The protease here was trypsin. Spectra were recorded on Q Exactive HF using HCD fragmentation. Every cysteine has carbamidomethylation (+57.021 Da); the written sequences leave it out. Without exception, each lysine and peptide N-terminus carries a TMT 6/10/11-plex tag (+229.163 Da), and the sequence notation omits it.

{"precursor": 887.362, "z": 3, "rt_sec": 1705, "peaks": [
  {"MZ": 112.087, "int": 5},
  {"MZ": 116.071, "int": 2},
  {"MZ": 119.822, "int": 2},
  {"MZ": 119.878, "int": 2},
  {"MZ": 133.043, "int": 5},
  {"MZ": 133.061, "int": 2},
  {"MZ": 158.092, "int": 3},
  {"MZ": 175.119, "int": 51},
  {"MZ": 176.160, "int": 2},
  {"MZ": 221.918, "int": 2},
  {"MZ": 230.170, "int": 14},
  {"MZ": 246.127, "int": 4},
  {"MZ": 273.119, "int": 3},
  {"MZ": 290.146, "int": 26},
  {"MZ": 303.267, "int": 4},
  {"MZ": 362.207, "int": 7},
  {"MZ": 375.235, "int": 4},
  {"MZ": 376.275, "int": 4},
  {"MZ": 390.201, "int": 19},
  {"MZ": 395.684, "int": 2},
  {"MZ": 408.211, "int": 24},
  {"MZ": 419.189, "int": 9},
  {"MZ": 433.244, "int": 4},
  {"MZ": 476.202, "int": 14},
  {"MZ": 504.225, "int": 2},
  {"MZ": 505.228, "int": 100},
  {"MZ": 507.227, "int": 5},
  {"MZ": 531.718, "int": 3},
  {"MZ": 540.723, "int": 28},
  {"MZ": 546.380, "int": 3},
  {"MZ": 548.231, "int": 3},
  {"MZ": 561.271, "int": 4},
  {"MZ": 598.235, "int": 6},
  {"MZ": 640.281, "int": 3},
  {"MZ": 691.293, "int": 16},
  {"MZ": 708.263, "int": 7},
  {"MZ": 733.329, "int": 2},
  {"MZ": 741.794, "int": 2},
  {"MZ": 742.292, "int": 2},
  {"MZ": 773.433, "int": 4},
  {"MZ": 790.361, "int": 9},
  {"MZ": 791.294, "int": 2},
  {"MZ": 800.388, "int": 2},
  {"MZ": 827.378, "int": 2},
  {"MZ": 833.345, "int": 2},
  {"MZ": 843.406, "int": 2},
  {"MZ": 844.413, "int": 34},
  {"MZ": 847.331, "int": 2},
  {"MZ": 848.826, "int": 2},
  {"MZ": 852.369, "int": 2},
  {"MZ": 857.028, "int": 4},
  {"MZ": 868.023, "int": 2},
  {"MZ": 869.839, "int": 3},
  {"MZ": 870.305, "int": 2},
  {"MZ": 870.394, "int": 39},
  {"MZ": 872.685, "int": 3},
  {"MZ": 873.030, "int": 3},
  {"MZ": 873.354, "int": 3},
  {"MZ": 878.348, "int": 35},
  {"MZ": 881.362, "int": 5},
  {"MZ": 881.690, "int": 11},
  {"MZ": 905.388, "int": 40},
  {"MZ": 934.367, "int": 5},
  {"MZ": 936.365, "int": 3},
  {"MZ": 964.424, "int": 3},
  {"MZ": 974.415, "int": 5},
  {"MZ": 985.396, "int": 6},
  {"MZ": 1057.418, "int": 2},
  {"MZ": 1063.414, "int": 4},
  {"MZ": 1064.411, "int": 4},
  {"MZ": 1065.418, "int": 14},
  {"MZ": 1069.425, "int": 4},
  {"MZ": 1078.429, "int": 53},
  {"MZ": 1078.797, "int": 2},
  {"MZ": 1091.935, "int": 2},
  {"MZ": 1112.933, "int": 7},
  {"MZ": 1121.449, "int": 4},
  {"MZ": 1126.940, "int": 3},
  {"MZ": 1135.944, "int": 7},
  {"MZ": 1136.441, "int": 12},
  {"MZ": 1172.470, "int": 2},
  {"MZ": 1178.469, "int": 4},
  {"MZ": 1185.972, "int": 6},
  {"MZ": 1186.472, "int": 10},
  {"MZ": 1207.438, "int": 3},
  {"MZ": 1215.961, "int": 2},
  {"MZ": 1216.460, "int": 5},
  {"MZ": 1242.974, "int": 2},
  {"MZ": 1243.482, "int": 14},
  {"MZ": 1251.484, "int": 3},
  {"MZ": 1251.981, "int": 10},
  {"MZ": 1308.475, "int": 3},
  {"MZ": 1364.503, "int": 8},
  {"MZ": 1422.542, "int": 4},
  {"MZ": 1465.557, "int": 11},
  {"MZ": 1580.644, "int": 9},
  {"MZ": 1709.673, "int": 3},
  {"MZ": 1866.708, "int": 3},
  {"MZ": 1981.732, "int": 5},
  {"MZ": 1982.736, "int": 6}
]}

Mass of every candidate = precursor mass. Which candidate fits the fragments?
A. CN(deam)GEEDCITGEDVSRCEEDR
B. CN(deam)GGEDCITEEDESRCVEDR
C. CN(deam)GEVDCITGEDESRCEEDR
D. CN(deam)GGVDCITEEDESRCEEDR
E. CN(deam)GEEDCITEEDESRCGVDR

C. Ion types: b and y; matched: 16 for A, 11 for B, 24 for C, 17 for D and 11 for E.

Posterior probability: 0.99
What each peak is:
R-17 immonium	112.087
C(cam) immonium	133.043
y1-17	158.092
y1	175.119
tag ion	230.170
y2-17	273.119
y2	290.146
a1	362.207
b1	390.201
y3	419.189
y7^2+	476.202
b2	505.228
y8-18^2+	531.718
y8^2+	540.723
y4	548.231
y9^2+	598.235
b4	691.293
y5	708.263
y12^2+	741.794
y12^2+ M+1	742.292
b5	790.361
y6-17	847.331
y14-17^2+	869.839
y14^2+	878.348
prec-18^3+	881.362
prec-17^3+	881.690
b6	905.388
y7-17	934.367
y16^2+	985.396
y8-17	1063.414
y8-17 M+1	1064.411
b7	1065.418
y18-18^2+	1069.425
y18^2+	1078.429
b17-17^2+	1112.933
b17^2+	1121.449
y19-18^2+	1126.940
y19^2+	1135.944
y19^2+ M+1	1136.441
b18^2+	1185.972
b18^2+ M+1	1186.472
b19^2+	1243.482
y11-17	1364.503
y12-17	1465.557
b12	1580.644
b13	1709.673